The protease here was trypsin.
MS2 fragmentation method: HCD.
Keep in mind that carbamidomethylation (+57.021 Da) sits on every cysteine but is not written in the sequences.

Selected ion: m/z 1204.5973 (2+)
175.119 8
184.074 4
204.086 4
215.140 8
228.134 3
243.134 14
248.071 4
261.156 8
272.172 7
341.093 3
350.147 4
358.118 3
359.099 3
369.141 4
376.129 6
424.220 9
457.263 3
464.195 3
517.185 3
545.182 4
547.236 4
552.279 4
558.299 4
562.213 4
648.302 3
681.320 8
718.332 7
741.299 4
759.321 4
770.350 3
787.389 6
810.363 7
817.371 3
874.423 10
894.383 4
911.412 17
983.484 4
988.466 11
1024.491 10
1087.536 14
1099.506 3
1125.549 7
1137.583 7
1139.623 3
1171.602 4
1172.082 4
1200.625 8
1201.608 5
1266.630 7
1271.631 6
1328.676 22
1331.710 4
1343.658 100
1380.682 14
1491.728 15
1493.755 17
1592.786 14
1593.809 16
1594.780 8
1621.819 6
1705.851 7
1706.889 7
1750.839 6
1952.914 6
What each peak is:
261.156,y(2) +NK
424.220,y(3) +Y
552.279,y(4) +Q
681.320,y(5) +E
810.363,y(6) +E
911.412,y(7) +T
1024.491,y(8) +L
1137.583,y(9) +L
1266.630,y(10) +E
1380.682,y(11) +N
1493.755,y(12) +L
1621.819,y(13) +Q
1750.839,y(14) +E
243.134,b(2) +LE
457.263,b(4) +IT
787.389,b(7) +SNE
1271.631,b(11)
894.383,y(7)-NH3
770.350,b(7)-NH3
1125.549,b(10)-NH3
215.140,a(2)
Best candidate: LEITSNEQLNELLTEEQYNK 0.99
Modifications: none | Elemental formula: C103H166N26O40 | Explained intensity: 32% | Backbone bonds with an ion: 15 of 19 | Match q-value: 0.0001 | Neutral mass: 2407.180 Da